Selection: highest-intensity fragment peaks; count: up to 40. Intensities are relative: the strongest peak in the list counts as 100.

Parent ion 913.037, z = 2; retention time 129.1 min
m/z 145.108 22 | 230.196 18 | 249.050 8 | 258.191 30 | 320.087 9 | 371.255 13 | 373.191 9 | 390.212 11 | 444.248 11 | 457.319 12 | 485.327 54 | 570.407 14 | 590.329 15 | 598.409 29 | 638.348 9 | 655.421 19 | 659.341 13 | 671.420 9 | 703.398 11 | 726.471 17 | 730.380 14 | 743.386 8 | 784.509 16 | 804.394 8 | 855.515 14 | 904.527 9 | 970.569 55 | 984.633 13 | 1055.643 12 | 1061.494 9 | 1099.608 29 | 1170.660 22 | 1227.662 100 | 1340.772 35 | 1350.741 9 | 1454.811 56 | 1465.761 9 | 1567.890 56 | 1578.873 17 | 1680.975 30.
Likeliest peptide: [iTRAQ4plex]-IINLGAEGPILTVTNR
Probability: 0.99
Modified residues: an iTRAQ 4-plex tag on the N-terminus
Elemental formula: C78[13C]3H141N22[15N]O24
Intensity explained: 70%
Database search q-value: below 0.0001
Protein match: mannose-1-phosphate guanylyltransferase (DN052_11070, A0A2W1K2H7)
Precursor neutral mass: 1824.059 Da
Assignments: 390.21 y3, 590.33 y5, 703.40 y6, 970.57 y9, 1099.61 y10, 1170.66 y11, 1227.66 y12, 1340.77 y13, 1454.81 y14, 1567.89 y15, 258.19 b1, 485.33 b3, 598.41 b4, 655.42 b5, 726.47 b6, 855.52 b7, 373.19 y3-NH3, 230.20 a1, 457.32 a3, 904.53 precursor-NH3++

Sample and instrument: Biological source: Acidithiobacillus ferrooxidans ATCC 53993. Conditions of this sample: strain: ATCC 53993; material: cells; itraq mix: control (114), adapted to 100 mM CdSO4 (115), 60 min shock in 75 mM CdSO4 (116). The proteins were cleaved with trypsin. The experiment used TripleTOF 5600 as its mass spectrometer.